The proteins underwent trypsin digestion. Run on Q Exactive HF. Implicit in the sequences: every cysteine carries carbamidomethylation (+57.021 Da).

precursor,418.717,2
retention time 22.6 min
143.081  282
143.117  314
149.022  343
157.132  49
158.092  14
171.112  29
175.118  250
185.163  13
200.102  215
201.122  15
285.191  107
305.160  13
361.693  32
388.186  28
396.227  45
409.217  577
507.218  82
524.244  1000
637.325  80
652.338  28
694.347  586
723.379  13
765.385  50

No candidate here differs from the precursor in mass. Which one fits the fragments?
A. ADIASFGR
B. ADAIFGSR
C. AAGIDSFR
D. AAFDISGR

C
In terms of matched b and y ions, the counts are 2 for A, 2 for B, 8 for C and 4 for D.

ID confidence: confident
Fragment ions: b2 = 143.081, int. GI-CO = 143.117, y1-NH3 = 158.092, int. GI = 171.112, y1 = 175.118, b3 = 200.102, y2-NH3 = 305.160, y3 = 409.217, y4-NH3 = 507.218, y4 = 524.244, y5 = 637.325, y6 = 694.347, y7 = 765.385